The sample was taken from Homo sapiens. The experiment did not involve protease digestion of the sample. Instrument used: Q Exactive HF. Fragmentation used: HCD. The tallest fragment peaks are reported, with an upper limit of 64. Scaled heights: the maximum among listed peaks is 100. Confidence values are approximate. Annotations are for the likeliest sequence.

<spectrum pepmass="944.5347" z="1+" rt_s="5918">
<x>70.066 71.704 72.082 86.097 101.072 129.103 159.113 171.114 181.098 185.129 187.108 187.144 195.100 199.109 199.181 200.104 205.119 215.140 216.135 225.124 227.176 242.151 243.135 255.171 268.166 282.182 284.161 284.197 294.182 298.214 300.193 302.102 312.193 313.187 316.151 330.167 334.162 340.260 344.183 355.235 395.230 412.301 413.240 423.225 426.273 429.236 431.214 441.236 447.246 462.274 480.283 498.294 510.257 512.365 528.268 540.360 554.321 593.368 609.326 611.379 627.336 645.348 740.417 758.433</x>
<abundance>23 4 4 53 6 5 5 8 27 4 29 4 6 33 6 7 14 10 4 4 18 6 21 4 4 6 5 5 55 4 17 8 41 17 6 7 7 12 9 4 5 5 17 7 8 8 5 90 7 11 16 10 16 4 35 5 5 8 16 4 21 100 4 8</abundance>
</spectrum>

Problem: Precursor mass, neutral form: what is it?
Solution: First m/z − 1.00728, then × 1: 943.527 Da.

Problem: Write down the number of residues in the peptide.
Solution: The peptide has 9 residues.

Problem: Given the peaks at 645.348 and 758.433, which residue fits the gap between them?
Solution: The gap comes to 113.085. The residue that fits is leucine or isoleucine (L/I), residue mass 113.084.

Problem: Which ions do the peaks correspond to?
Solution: y2 +SV at 205.119; y3 +E at 334.162; y4 +L at 447.246; y6 +PT at 645.348; y7 +I at 758.433; b2 +SV at 187.108; b3 +I at 300.193; b5 +PT at 498.294; b6 +L at 611.379; b7 +E at 740.417; y3-H2O at 316.151; y4-H2O at 429.236; y6-H2O at 627.336; b5-H2O at 480.283; b6-H2O at 593.368; a2 at 159.113; internal IPT-H2O at 294.182; internal IPT at 312.193; internal LES at 330.167; internal TLE at 344.183; internal TLES at 431.214; internal PTLE at 441.236; internal PTLES at 528.268; immonium P at 70.066; immonium V at 72.082; immonium L/I at 86.097

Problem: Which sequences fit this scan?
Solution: SVIPTLESV
Reliability: high

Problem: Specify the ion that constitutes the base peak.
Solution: The peak at m/z 645.348 is y6: the last 6 residues (PTLESV), charge 1+.